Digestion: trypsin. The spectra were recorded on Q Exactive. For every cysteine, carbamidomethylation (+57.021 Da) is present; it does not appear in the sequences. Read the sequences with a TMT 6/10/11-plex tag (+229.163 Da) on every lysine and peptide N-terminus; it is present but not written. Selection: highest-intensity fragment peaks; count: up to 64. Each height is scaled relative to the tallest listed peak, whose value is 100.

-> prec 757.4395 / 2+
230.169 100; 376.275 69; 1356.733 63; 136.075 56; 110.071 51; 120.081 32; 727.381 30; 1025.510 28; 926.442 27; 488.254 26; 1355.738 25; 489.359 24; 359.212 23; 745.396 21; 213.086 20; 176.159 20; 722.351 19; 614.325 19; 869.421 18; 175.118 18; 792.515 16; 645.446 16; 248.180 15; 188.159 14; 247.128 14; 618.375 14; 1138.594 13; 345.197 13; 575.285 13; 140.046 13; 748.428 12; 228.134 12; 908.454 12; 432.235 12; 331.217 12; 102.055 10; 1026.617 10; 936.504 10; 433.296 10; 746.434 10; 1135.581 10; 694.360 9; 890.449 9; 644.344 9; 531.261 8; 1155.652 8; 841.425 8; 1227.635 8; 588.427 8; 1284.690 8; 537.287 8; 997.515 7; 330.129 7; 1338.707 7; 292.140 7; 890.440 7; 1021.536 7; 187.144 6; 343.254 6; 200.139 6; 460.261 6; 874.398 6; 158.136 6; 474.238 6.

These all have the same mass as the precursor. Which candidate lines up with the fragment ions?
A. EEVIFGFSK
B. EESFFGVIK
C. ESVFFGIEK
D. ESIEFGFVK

B
A count of matched b and y ions gives 6 for A, 15 for B, 4 for C and 4 for D.

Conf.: high
Marked peaks: imm. E at 102.055, imm. F at 120.081, intact tag at 230.169, a1+ at 331.217, b1+ at 359.212, y1+ at 376.275, a2+ at 460.261, b2+ at 488.254, y2+ at 489.359, b3+ at 575.285, y3+ at 588.427, y4+ at 645.446, a4+ at 694.360, b4+ at 722.351, p-H2O++ at 748.428, y5+ at 792.515, a5+ at 841.425, b5+ at 869.421, b6+ at 926.442, a7+ at 997.515, b7+ at 1025.510, y7+ at 1026.617, b8+ at 1138.594, y8+ at 1155.652